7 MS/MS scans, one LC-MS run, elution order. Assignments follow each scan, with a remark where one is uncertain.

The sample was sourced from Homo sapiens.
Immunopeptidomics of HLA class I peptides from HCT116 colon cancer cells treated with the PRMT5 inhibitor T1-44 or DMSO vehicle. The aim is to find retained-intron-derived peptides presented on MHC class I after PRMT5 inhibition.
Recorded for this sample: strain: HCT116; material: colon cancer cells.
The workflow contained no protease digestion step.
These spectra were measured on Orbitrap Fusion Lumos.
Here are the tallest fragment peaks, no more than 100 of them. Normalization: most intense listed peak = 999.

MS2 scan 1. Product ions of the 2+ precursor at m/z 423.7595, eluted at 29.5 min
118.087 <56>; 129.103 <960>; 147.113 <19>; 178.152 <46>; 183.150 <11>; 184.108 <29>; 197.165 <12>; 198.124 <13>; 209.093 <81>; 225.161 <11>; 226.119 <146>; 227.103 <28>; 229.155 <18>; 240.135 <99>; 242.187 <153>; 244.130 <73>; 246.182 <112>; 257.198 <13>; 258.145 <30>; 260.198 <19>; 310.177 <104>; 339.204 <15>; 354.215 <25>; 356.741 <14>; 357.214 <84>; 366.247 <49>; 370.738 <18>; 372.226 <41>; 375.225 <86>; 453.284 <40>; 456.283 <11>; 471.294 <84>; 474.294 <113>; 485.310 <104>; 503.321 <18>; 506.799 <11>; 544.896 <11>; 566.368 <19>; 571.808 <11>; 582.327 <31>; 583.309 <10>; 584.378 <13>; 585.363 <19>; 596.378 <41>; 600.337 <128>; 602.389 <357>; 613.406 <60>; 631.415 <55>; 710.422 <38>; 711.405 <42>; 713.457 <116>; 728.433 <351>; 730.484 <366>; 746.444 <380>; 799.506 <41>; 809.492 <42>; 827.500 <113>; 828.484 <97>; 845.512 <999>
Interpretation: no peptide assigned

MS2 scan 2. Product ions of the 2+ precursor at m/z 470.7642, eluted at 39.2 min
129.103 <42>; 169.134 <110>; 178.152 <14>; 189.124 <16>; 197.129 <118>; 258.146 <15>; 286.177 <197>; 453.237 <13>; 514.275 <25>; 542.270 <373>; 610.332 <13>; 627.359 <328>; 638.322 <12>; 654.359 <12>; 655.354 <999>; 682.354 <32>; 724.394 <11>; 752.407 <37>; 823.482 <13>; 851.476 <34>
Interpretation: REGQALPVA
Certainty: 0.95
Close rivals: -
Mods: none | Monoisotopic mass: 939.5138 Da | Precursor error: +0.1 ppm | Bonds covered: 4 of 8 | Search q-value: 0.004
Fragment assignments:
| m/z | ion |
|---|---|
| 169.134 | int PV-CO |
| 189.124 | y2+ |
| 197.129 | int PV |
| 286.177 | y3+ |
| 514.275 | a5+ |
| 542.270 | b5+ |
| 627.359 | a6+ |
| 638.322 | b6-NH3+ |
| 655.354 | b6+ |
| 752.407 | b7+ |
| 823.482 | a8+ |
| 851.476 | b8+ |

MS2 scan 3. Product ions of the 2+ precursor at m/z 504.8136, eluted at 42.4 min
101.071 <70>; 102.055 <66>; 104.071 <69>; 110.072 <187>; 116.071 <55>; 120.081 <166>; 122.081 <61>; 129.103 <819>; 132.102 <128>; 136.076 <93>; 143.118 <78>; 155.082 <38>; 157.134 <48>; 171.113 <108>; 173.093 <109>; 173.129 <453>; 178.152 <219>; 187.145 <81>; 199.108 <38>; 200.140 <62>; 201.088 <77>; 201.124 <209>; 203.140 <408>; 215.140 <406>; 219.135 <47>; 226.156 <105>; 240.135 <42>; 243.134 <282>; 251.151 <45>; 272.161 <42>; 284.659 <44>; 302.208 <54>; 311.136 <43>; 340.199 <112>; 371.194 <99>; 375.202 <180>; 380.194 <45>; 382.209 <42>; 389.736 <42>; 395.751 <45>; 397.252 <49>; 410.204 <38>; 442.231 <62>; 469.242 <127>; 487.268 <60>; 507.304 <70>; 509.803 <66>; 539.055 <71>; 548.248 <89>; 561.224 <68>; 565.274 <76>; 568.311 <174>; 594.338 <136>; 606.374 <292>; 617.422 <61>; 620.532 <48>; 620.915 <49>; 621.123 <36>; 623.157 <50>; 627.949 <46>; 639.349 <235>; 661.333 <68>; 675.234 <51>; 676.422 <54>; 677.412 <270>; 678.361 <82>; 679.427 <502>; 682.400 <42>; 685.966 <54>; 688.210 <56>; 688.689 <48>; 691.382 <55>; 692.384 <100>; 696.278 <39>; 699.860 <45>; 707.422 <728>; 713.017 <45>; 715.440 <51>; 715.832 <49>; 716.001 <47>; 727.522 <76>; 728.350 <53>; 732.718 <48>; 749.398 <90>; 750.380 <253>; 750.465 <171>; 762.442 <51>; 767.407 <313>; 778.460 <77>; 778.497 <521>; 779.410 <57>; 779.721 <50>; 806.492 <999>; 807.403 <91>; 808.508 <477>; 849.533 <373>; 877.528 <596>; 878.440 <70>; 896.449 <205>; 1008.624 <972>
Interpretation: SLAKHGIVAL
Certainty: 0.90
Close rivals: -
Mods: none | Monoisotopic mass: 1007.6128 Da | Precursor error: -0.1 ppm | Bonds covered: 6 of 9 | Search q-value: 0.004
Fragment assignments:
| m/z | ion |
|---|---|
| 110.072 | Imm-H |
| 132.102 | y1+ |
| 173.129 | a2+ |
| 201.124 | b2+ |
| 203.140 | y2+ |
| 272.161 | b3+ |
| 302.208 | y3+ |
| 594.338 | b6+ |
| 679.427 | a7+ |
| 707.422 | b7+ |
| 778.497 | a8+ |
| 806.492 | b8+ |
| 808.508 | y8+ |
| 849.533 | a9+ |
| 877.528 | b9+ |
| 1008.624 | precursor+ |

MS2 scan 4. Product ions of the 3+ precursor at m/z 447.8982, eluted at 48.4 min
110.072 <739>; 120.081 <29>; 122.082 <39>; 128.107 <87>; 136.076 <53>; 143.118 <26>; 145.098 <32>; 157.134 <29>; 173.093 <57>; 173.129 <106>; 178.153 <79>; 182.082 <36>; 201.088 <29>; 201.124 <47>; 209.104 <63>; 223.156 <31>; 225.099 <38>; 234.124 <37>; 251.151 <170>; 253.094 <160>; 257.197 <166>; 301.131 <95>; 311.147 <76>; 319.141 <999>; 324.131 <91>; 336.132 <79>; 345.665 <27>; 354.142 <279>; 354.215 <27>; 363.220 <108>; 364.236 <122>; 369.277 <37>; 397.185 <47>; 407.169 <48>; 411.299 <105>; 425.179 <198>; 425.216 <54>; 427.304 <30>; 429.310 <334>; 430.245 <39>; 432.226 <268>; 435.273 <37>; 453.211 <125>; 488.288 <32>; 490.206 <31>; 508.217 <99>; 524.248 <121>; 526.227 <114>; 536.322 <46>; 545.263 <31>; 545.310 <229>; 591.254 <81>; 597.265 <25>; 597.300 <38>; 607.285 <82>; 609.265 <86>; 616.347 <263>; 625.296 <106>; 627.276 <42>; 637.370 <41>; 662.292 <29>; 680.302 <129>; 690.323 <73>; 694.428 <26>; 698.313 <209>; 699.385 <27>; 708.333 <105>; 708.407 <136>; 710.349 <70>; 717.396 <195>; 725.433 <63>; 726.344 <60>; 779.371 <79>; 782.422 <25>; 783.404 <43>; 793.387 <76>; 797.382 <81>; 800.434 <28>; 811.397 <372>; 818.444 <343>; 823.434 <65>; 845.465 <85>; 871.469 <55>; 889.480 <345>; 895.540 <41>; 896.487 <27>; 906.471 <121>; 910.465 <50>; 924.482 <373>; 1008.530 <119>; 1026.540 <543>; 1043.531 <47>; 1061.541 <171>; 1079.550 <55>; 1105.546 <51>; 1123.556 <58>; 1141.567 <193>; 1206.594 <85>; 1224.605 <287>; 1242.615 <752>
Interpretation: VTDHATTALLHY
Certainty: 0.99
Close rivals: -
Mods: none | Monoisotopic mass: 1340.6725 Da | Precursor error: +0.2 ppm | Bonds covered: 11 of 11 | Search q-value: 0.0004
Fragment assignments:
| m/z | ion |
|---|---|
| 110.072 | Imm-H |
| 136.076 | Imm-Y |
| 145.098 | int AT-CO |
| 173.093 | int AT |
| 173.129 | a2+ |
| 182.082 | y1+ |
| 201.124 | b2+ |
| 209.104 | int HA |
| 223.156 | int LH-CO |
| 225.099 | int DH-CO |
| 251.151 | int LH |
| 253.094 | int DH |
| 301.131 | y2-H2O+ |
| 319.141 | y2+ |
| 324.131 | int DHA |
| 336.132 | int TDH-H2O |
| 354.142 | int TDH |
| 364.236 | int LLH |
| 425.179 | int TDHA |
| 425.216 | a4+ |
| 432.226 | y3+ |
| 435.273 | int ALLH |
| 453.211 | b4+ |
| 524.248 | b5+ |
| 545.310 | y4+ |
| 597.300 | a6+ |
| 607.285 | b6-H2O+ |
| 616.347 | y5+ |
| 625.296 | b6+ |
| 699.385 | y6-H2O+ |
| 708.333 | b7-H2O+ |
| 717.396 | y6+ |
| 726.344 | b7+ |
| 779.371 | b8-H2O+ |
| 797.382 | b8+ |
| 800.434 | y7-H2O+ |
| 818.444 | y7+ |
| 871.469 | y8-H2O+ |
| 889.480 | y8+ |
| 910.465 | b9+ |
| 1008.530 | y9-H2O+ |
| 1026.540 | y9+ |
| 1123.556 | y10-H2O+ |
| 1141.567 | y10+ |
| 1224.605 | y11-H2O+ |
| 1242.615 | y11+ |

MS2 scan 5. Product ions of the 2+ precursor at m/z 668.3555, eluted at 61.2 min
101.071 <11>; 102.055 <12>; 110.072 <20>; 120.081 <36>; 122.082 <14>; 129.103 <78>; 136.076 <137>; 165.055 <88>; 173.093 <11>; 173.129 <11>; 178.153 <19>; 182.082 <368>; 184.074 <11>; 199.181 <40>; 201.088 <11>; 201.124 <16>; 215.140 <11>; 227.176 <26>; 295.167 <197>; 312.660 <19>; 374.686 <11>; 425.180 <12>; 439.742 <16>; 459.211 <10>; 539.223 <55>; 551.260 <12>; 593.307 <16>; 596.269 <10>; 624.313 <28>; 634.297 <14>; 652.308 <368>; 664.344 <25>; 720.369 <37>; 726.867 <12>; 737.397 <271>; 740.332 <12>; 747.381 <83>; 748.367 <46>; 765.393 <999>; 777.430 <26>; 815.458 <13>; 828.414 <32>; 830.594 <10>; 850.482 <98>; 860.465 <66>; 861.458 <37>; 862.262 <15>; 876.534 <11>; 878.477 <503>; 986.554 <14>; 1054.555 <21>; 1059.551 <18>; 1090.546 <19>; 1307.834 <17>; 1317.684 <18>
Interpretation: unknown

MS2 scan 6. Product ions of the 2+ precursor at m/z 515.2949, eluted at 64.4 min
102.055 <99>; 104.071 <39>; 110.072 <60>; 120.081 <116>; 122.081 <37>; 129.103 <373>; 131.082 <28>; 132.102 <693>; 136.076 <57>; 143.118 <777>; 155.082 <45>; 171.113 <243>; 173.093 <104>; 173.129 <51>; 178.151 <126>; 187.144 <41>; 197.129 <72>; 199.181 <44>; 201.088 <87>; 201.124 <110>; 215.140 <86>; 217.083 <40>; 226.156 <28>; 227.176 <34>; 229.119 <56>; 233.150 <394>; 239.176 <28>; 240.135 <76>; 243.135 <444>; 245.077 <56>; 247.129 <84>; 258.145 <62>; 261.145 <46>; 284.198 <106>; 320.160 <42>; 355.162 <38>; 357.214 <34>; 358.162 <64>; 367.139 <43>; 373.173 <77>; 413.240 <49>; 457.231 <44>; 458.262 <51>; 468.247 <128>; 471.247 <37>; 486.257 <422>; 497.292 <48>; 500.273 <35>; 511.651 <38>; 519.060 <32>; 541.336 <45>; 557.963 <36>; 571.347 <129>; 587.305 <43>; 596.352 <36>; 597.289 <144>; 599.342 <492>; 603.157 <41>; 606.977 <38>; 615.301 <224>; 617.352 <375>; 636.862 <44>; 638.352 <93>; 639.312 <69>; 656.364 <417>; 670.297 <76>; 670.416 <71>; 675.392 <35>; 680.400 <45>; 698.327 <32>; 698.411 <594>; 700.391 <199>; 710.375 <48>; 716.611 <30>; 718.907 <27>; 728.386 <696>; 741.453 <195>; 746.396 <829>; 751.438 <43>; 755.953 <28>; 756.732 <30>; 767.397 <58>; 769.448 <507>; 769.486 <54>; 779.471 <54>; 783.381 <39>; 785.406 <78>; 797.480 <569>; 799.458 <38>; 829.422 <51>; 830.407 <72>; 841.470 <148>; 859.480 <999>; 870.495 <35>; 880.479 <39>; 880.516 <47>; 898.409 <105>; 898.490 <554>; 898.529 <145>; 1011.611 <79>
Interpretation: VALEKVEEL
Certainty: 0.95
Close rivals: -
Mods: none | Monoisotopic mass: 1028.5754 Da | Precursor error: -0.1 ppm | Bonds covered: 6 of 8 | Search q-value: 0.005
Fragment assignments:
| m/z | ion |
|---|---|
| 102.055 | Imm-E |
| 132.102 | y1+ |
| 143.118 | a2+ |
| 171.113 | b2+ |
| 201.124 | int VE-CO |
| 229.119 | int VE |
| 240.135 | int EK-H2O |
| 243.135 | y2-H2O+ |
| 258.145 | int EK |
| 261.145 | y2+ |
| 284.198 | b3+ |
| 357.214 | int EKV |
| 358.162 | int VEE |
| 413.240 | b4+ |
| 471.247 | y4-H2O+ |
| 486.257 | int EKVE |
| 541.336 | b5+ |
| 599.342 | y5-H2O+ |
| 617.352 | y5+ |
| 728.386 | y6-H2O+ |
| 741.453 | a7+ |
| 746.396 | y6+ |
| 751.438 | b7-H2O+ |
| 769.448 | b7+ |
| 841.470 | y7-H2O+ |
| 859.480 | y7+ |
| 870.495 | a8+ |
| 880.479 | b8-H2O+ |
| 898.490 | b8+ |

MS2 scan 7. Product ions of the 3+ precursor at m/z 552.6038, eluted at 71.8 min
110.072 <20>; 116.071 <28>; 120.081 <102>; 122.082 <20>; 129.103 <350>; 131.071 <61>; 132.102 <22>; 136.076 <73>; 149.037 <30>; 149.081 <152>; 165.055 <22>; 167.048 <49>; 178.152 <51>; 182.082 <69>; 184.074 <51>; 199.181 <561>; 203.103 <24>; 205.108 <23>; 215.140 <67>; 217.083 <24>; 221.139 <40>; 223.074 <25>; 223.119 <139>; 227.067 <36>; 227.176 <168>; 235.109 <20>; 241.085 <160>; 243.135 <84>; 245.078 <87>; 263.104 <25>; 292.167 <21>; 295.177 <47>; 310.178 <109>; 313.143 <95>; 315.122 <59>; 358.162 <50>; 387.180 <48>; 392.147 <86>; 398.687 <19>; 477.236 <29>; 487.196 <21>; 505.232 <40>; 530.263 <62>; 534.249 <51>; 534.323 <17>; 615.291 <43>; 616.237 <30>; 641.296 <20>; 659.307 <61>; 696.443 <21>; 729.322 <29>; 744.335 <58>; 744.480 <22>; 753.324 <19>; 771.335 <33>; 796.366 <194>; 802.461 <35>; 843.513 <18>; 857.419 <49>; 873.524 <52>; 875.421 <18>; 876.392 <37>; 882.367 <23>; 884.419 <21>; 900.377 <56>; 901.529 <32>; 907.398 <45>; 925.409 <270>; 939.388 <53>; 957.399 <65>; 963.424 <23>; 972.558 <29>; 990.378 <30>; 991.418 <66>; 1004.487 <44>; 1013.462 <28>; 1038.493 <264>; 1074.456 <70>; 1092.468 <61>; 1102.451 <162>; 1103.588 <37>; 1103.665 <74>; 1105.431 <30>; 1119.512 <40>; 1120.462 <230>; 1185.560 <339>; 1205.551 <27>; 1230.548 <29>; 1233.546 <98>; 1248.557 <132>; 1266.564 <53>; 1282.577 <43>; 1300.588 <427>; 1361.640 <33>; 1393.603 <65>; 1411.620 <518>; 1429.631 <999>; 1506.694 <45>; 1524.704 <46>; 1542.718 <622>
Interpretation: LLEDFLEHEGYKY
Certainty: 0.99
Close rivals: -
Mods: none | Monoisotopic mass: 1654.7879 Da | Precursor error: +1.0 ppm | Bonds covered: 11 of 12 | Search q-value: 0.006
Fragment assignments:
| m/z | ion |
|---|---|
| 110.072 | Imm-H |
| 120.081 | Imm-F |
| 136.076 | Imm-Y |
| 182.082 | y1+ |
| 199.181 | a2+ |
| 215.140 | int LE-CO |
| 217.083 | int ED-CO |
| 227.067 | int ED-H2O |
| 227.176 | b2+ |
| 235.109 | int DF-CO |
| 243.135 | int LE |
| 245.078 | int ED |
| 263.104 | int DF |
| 292.167 | y2-H2O+ |
| 310.178 | y2+ |
| 358.162 | int LED |
| 392.147 | int EDF |
| 398.687 | y6++ |
| 487.196 | int HEGY |
| 505.232 | int LEDF |
| 530.263 | y4+ |
| 641.296 | y5-H2O+ |
| 659.307 | y5+ |
| 796.366 | y6+ |
| 907.398 | y7-H2O+ |
| 925.409 | y7+ |
| 1038.493 | y8+ |
| 1185.560 | y9+ |
| 1282.577 | y10-H2O+ |
| 1300.588 | y10+ |
| 1411.620 | y11-H2O+ |
| 1429.631 | y11+ |
| 1524.704 | y12-H2O+ |
| 1542.718 | y12+ |